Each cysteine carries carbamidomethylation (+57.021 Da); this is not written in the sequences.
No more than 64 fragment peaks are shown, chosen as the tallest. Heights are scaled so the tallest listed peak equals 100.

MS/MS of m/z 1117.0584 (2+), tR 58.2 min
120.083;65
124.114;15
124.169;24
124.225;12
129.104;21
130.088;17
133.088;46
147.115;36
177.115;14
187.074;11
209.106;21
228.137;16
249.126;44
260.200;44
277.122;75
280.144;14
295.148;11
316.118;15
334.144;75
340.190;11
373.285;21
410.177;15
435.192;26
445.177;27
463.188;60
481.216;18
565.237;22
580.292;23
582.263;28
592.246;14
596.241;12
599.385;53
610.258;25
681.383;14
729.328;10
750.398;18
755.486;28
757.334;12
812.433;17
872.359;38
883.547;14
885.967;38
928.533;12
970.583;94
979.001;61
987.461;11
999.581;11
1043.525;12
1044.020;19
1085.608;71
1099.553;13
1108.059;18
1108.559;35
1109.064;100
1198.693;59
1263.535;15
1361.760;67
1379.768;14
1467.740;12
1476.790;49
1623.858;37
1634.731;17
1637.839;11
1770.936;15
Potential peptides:
1. FEGEFFDYLDSQRPEILK 99%
Calculated monoisotopic mass: 2232.0739 Da
Mass error: +12.7 ppm
Bonds covered: 16 of 17
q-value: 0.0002
Organism: Carnobacterium maltaromaticum
Ions assigned:
ion	m/z
F immonium	120.083
y1-H2O	129.104
y1-NH3	130.088
y1	147.115
int(EG)	187.074
a2	249.126
y2	260.200
b2	277.122
int(FF)	295.148
int(EGE)	316.118
b3	334.144
int(PEI)	340.190
y3	373.285
int(FFD)	410.177
a4	435.192
b4-H2O	445.177
b4	463.188
int(GEFF)	481.216
a5	582.263
b5-H2O	592.246
y5	599.385
b5	610.258
y11 2+	681.383
y6	755.486
b6	757.334
y13 2+	812.433
b7	872.359
y7	883.547
y14 2+	885.967
y8	970.583
y16 2+	979.001
b16 2+	987.461
y17 2+	1043.525
y17 2+ 13C	1044.020
y9	1085.608
precursor-H2O 2+	1108.059
precursor-H2O 2+ 13C	1108.559
y10	1198.693
b10	1263.535
y11	1361.760
y12	1476.790
y13	1623.858
b13	1634.731
y14	1770.936

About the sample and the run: Sample conditions: material: bacterial cells; medium: meat simulation medium; time: exponential growth phase. The proteins had been digested by trypsin. The mass spectrometer used was Q Exactive HF-X, with HCD as the fragmentation method.